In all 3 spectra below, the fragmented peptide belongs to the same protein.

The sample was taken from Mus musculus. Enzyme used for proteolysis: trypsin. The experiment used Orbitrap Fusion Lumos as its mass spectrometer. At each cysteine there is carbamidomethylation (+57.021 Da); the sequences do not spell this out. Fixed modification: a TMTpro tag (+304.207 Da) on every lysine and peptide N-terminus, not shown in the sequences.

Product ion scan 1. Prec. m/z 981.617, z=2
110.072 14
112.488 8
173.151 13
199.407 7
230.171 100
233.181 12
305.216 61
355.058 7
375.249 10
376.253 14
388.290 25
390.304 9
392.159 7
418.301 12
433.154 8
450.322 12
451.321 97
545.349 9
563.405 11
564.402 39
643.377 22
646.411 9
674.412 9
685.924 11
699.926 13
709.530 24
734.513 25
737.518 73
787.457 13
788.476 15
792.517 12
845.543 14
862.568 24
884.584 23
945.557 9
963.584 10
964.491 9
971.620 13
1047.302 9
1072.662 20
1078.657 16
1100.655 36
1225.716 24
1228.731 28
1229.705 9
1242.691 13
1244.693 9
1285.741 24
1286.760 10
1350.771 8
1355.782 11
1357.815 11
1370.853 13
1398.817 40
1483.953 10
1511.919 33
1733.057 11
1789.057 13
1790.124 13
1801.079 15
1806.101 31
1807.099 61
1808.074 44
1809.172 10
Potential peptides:
1. KFSEQGLLK	firm, 99%
Interpreted peaks: 451.32 y1 +K; 564.40 y2 +L; 734.51 y4 +GL; 862.57 y5 +Q; 1078.66 y7 +SE; 1225.72 y8 +F; 737.52 b1 +K; 884.58 b2 +F; 971.62 b3 +S; 1100.66 b4 +E; 1228.73 b5 +Q; 1285.74 b6 +G; 643.38 b6^2; 1398.82 b7 +L; 699.93 b7^2; 1511.92 b8 +L; 845.54 y5-NH3; 709.53 a1; 1072.66 a4; 305.22 cleaved tag

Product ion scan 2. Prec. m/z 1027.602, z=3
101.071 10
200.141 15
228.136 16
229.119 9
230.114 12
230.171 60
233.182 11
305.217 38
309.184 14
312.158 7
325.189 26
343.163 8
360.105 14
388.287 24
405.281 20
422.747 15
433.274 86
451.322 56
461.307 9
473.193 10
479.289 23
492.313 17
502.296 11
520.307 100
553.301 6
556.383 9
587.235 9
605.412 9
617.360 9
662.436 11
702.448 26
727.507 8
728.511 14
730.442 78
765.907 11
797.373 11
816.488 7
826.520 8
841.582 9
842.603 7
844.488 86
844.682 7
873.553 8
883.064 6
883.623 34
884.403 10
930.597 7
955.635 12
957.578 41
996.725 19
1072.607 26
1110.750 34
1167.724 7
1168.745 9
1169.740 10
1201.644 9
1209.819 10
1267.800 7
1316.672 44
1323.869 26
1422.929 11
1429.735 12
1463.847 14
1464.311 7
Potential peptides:
1. QSPINIDEDLTQVNVNLKK	firm, 99%
Interpreted peaks: 451.32 y1 +K; 883.62 y2 +K; 1110.75 y4 +NL; 1209.82 y5 +V; 605.41 y5^2; 1323.87 y6 +N; 662.44 y6^2; 1422.93 y7 +V; 826.52 y9^2 +TQ; 883.06 y10^2 +L; 433.27 b1 +Q; 520.31 b2 +S; 617.36 b3 +P; 730.44 b4 +I; 844.49 b5 +N; 957.58 b6 +I; 1072.61 b7 +D; 1201.64 b8 +E; 1316.67 b9 +D; 1429.74 b10 +L; 502.30 b2-H2O; 405.28 a1; 492.31 a2; 702.45 a4; 816.49 a5; 200.14 int. IN-CO; 228.14 int. IN; 229.12 int. ID; 230.11 int. TQ; 325.19 int. PIN; 343.16 int. NID; 360.11 int. DED; 553.30 int. PINID; 101.07 immonium Q; 305.22 cleaved tag

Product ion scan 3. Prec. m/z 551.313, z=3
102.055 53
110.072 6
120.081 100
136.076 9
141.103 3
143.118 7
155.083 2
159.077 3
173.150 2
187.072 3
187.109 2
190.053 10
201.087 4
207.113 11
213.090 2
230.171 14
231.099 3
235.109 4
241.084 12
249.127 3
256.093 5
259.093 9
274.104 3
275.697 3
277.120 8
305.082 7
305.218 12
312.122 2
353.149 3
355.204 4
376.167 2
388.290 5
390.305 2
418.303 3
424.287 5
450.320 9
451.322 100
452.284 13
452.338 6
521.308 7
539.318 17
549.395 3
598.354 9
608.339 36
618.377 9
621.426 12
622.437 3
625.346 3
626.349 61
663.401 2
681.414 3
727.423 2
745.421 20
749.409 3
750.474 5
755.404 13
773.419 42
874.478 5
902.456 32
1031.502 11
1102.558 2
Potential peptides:
1. FSSFEEAVK	firm, 99%
Interpreted peaks: 451.32 y1 +K; 275.70 y2^2 +V; 621.43 y3 +A; 750.47 y4 +E; 452.28 b1 +F; 539.32 b2 +S; 626.35 b3 +S; 773.42 b4 +F; 902.46 b5 +E; 1031.50 b6 +E; 1102.56 b7 +A; 521.31 b2-H2O; 608.34 b3-H2O; 755.40 b4-H2O; 424.29 a1; 598.35 a3; 745.42 a4; 201.09 int. EA; 207.11 int. SF-CO; 231.10 int. EE-CO; 235.11 int. SF; 241.08 int. EE-H2O; 259.09 int. EE; 277.12 int. FE; 102.06 immonium E; 120.08 immonium F; 305.22 cleaved tag

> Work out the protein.
Receptor-type tyrosine-protein phosphatase zeta (Ptprz1, B9EKR1).